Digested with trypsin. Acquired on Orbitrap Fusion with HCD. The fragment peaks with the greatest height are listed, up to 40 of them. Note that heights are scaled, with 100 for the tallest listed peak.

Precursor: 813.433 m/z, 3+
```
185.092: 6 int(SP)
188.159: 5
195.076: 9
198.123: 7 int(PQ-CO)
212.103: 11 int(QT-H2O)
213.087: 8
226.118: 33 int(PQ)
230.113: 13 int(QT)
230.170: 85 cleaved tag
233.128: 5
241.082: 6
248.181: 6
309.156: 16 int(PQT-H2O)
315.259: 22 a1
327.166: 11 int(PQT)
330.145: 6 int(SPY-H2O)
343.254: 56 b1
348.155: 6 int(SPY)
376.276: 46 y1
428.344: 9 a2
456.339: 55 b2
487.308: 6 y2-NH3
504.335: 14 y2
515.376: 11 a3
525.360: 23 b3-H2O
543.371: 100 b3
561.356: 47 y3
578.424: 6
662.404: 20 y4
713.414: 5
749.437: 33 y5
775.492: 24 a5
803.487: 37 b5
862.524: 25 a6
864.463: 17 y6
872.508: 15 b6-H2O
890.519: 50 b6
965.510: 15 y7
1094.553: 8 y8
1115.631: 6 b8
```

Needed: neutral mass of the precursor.
Mass (neutral) 2437.277 Da, computed as (m/z − 1.00728) × 3.

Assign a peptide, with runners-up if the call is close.
[+229.1629]-LLSPYSPQTQETDSTGQK[+229.1629] (99%)

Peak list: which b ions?
b1, b2, b3, b5, b6 and b8.

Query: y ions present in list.
y1, y2, y3, y4, y5, y6, y7 and y8.

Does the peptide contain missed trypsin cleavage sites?
None.

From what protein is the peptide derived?
Disco-interacting protein 2 homolog B (Dip2b, A0ABK0M0J6), residues 48 to 65.